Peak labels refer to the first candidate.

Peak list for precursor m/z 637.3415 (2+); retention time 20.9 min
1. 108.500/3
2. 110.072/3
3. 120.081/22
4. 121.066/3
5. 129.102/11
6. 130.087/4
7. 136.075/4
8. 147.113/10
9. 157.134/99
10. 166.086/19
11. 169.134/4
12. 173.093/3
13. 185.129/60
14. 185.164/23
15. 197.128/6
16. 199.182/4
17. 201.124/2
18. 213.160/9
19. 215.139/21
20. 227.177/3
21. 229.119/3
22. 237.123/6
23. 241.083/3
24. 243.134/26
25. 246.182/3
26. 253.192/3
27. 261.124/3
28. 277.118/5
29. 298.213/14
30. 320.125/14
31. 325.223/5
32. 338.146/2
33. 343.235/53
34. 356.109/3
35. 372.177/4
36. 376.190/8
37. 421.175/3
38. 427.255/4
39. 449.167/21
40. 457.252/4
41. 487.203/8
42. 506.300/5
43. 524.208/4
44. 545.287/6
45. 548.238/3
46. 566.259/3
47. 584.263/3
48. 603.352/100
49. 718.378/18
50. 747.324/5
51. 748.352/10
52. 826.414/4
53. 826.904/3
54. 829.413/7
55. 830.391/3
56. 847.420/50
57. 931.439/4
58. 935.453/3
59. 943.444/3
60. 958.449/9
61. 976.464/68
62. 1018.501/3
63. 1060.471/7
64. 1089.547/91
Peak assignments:
- y1-H2O, 129.102
- y1-NH3, 130.087
- imm Y, 136.075
- y1, 147.113
- a2, 157.134
- internal-PV-CO, 169.134
- b2, 185.129
- internal-PV, 197.128
- internal-IL-CO, 199.182
- internal-LE-CO, 215.139
- internal-IL, 227.177
- internal-LE, 243.134
- y2, 246.182
- internal-PY, 261.124
- b3, 298.213
- y3-H2O, 325.223
- y3, 343.235
- internal-LEE, 372.177
- b4, 427.255
- internal-LEED, 487.203
- y4, 506.300
- y5, 603.352
- y6, 718.378
- y7-H2O, 829.413
- y7-NH3, 830.391
- y7, 847.420
- b8, 931.439
- y8-H2O, 958.449
- y8, 976.464
- y9, 1089.547
Sequences that fit:
1. AILEEDPYPVK, 99%
PTMs: none; Elemental formula: C59H92N12O19; Precursor error: +6.5 ppm; Explained intensity: 76%; Cleavages seen: 9 of 10; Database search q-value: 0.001; Neutral mass: 1272.668 Da; Order not shown by the fragments: A1-I2

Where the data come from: Conditions of this sample: organism: Desulfofundulus kuznetsovii; strain: TPOSR; material: cells; genotype: wild type; treatment: electron donor: butanol; dose: 5 mM; medium: sulfate basal medium with cobalt and vitamin B12; time: mid-exponential phase; setting: 55 °C. Digestion enzyme: trypsin. Tandem mass spectra were obtained on Orbitrap Exploris 480 by means of HCD fragmentation.